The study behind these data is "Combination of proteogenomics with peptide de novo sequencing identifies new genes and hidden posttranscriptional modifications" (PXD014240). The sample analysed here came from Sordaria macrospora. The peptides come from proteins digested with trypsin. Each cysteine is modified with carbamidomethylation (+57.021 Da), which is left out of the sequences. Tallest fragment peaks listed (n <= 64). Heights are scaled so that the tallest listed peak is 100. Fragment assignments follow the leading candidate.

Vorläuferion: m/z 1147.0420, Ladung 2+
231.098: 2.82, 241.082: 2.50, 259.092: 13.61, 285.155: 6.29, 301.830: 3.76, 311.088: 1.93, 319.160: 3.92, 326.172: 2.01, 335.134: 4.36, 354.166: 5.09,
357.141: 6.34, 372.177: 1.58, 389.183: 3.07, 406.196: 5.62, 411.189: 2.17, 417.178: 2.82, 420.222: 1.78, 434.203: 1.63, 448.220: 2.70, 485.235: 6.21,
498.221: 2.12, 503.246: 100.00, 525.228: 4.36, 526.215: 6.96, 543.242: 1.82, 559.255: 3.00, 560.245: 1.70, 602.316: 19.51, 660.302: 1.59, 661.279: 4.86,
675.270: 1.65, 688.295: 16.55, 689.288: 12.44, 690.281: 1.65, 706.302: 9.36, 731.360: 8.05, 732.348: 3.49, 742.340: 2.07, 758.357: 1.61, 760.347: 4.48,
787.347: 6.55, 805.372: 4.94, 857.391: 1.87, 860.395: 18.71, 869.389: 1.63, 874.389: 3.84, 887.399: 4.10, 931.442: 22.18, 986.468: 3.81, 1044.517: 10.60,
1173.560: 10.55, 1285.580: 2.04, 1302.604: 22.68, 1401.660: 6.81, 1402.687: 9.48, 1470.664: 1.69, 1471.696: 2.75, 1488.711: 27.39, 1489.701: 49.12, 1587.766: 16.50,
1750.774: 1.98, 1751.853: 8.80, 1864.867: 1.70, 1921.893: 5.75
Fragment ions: 319.160 y3; 406.196 y4; 503.246 y5; 602.316 y6; 731.360 y7; 860.395 y8; 931.442 y9; 1044.517 y10; 1173.560 y11; 1302.604 y12; 1401.660 y13; 1488.711 y14; 1587.766 y15; 1864.867 y17; 1921.893 y18; 259.092 b2; 372.177 b3; 543.242 b5; 706.302 b6; 805.372 b7; 485.235 y5-H2O; 1285.580 y12-NH3; 1471.696 y14-NH3; 241.082 b2-H2O; 354.166 b3-H2O; 411.189 b4-H2O; 525.228 b5-H2O; 526.215 b5-NH3; 688.295 b6-H2O; 689.288 b6-NH3; 787.347 b7-H2O; 874.389 b8-H2O; 231.098 a2; 285.155 internal-IGN; 326.172 internal-EVP; 335.134 internal-GNY; 357.141 internal-PSGD; 434.203 internal-GNYV; 448.220 internal-IGNY
Best match: EEIGNYVSVEELAEEVPSGDK (confidence 0.99)
PTMs: none; Calculated monoisotopic mass: 2292.0645 Da; Bond coverage: 17 of 20; Source protein: proteasome endopeptidase complex (SMACR_04903, A0A8S8ZRG3); Location: 249-269; Taxon: Sordaria macrospora; Neutral mass: 2292.069 Da; Order taken from the database: G19-K21